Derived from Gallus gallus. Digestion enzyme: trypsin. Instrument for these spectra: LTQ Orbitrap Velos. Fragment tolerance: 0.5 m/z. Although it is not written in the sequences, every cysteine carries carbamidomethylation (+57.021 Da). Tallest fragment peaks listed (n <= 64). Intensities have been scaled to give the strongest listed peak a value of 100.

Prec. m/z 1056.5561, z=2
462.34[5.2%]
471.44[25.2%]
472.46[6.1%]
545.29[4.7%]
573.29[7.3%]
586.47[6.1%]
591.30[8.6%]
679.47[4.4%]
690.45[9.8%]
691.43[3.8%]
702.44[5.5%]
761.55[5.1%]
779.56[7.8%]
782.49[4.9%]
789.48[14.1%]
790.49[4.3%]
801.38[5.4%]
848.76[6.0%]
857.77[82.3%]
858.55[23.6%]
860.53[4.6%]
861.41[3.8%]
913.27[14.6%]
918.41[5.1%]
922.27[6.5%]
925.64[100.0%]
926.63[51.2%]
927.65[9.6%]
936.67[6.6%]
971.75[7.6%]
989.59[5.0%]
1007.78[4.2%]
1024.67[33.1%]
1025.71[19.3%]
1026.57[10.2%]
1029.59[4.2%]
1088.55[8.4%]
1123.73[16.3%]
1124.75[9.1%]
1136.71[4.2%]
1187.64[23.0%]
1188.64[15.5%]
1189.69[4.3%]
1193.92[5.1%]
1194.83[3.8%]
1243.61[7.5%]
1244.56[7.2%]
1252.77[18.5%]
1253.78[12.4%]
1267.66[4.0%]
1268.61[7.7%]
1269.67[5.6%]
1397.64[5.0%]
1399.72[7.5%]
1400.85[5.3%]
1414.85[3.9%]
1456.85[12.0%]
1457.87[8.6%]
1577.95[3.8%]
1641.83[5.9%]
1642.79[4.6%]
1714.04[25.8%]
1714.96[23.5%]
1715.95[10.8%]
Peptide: GLVEPCGFEVVPIEDPVKK
Estimated confidence: 99%
Other contenders: nothing close
Calculated monoisotopic mass: 2111.0973 Da | Explained intensity: 71% | Bonds covered: 12 of 18 | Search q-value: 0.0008 | Protein match: pre-rRNA 2'-O-ribose RNA methyltransferase FTSJ3 (FTSJ3, Q5ZKM1) | Location: 628-646 | Protein's organism: Gallus gallus | Neutral mass: 2111.098 Da
Marked peaks:
- 471.44: y(4)
- 586.47: y(5)
- 925.64: y(8)
- 1024.67: y(9)
- 1123.73: y(10)
- 1252.77: y(11)
- 1399.72: y(12)
- 1456.85: y(13)
- 1714.04: y(15)
- 857.77: y(15)^2
- 922.27: y(16)^2
- 971.75: y(17)^2
- 860.53: b(8)
- 989.59: b(9)
- 1088.55: b(10)
- 1187.64: b(11)
- 1397.64: b(13)
- 1641.83: b(15)
- 913.27: y(16)-H2O^2
- 1267.66: b(12)-NH3
- 472.46: y(4)+i
- 926.63: y(8)+i
- 1025.71: y(9)+i
- 1124.75: y(10)+i
- 1188.64: b(11)+i
- 1253.78: y(11)+i
- 1400.85: y(12)+i
- 1457.87: y(13)+i
- 1642.79: b(15)+i
- 1714.96: y(15)+i